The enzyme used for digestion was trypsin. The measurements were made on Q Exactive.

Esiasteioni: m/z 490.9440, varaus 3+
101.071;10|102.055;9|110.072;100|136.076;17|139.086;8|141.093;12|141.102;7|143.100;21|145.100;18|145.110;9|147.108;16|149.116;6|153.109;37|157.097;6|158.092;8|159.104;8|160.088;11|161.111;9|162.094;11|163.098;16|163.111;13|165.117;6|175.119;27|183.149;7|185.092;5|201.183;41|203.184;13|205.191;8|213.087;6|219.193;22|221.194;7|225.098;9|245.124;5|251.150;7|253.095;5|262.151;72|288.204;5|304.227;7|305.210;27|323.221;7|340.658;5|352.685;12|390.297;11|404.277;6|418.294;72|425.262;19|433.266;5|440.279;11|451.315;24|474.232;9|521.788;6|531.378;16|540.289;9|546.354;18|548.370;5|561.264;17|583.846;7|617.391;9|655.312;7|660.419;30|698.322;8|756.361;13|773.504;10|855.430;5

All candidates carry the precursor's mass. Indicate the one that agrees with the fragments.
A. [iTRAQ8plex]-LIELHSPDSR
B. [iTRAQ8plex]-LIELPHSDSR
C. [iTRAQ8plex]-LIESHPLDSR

The answer is A.

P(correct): 0.99
Annotation:
- y1, 175.119
- y2, 262.151
- y4, 474.232
- y5, 561.264
- y6, 698.322
- b1, 418.294
- b2, 531.378
- b3, 660.419
- b4, 773.504
- y1-NH3, 158.092
- y2-NH3, 245.124
- y6-H2O²⁺, 340.658
- a1, 390.297
- Imm-E, 102.055
- Imm-H, 110.072